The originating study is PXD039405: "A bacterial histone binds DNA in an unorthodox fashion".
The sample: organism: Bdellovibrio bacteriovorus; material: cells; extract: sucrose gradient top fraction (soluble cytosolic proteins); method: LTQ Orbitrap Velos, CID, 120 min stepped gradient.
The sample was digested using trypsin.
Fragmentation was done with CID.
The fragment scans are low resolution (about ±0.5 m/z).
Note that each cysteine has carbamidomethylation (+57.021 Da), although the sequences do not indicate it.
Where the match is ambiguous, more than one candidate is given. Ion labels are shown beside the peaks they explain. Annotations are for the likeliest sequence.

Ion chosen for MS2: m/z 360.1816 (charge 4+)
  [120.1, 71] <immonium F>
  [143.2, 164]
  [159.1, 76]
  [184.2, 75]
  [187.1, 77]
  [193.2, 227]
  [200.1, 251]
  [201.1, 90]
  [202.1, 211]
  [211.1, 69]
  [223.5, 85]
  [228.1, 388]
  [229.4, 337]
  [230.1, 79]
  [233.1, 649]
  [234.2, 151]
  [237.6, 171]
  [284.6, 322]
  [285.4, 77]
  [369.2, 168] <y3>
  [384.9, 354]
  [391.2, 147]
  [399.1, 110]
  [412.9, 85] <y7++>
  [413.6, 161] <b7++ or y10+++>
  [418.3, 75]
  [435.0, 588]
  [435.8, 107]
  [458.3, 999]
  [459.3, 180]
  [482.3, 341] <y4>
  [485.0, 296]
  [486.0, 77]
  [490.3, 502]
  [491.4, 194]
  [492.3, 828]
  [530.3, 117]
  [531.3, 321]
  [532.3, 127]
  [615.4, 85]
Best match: SLHEFNPMLGHR [fairly high]
Monoisotopic mass: 1436.6983 Da; Precursor mass error: -0.7 ppm; Explained intensity: 9%; Bonds covered: 3 of 11; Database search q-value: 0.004; Neutral mass: 1436.697 Da; Residues whose order the peaks leave open: S1-F5, N6-M8, G10-R12